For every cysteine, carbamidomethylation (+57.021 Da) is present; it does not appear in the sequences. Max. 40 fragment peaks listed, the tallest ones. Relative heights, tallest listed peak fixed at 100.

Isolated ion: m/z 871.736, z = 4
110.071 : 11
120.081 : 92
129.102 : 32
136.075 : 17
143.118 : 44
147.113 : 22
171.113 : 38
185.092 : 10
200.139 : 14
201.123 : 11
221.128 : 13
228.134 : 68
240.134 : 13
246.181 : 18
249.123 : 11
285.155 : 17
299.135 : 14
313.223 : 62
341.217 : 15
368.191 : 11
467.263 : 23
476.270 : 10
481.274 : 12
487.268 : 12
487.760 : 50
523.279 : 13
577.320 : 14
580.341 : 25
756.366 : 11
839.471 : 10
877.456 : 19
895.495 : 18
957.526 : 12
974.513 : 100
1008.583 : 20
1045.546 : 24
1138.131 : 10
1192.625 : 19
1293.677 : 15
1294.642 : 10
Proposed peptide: IGGIGTVPVGRVETGVIKAGMVVTFAPSNVTTEVK - 90%
PTMs: none; Chemical formula: C155H263N41O47S; Calculated mass: 3482.9171 Da; Matched intensity: 82%; Measured neutral mass: 3482.915 Da; Residues whose order the peaks leave open: I1-G2, G5-V23, S28-V30, T32-E33
Peak identities:
imm. F: 120.081
y1-H2O: 129.102
a2: 143.118
y1: 147.113
b2: 171.113
internal-PS: 185.092
a3: 200.139
internal-TV: 201.123
internal-TF-CO: 221.128
b3: 228.134
y2: 246.181
internal-TF: 249.123
internal-GGIG: 285.155
internal-PSN: 299.135
a4: 313.223
b4: 341.217
y4: 476.270
b6-H2O: 481.274
y9++: 487.760
y10++: 523.279
y5: 577.320
b7-H2O: 580.341
y8: 877.456
y9: 974.513
y10: 1045.546
b24-NH3++: 1138.131
y11: 1192.625
y12: 1293.677

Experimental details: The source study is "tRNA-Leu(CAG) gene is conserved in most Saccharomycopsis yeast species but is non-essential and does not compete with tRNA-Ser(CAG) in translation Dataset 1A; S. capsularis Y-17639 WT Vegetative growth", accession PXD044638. Source species: Saccharomycopsis capsularis. The sample: strain: NRRL Y-17639; genotype: wild type; material: cells; medium: YPD agar; time: vegetative growth, 3 days. Enzyme: trypsin. Fragmentation: HCD; instrument: Q Exactive.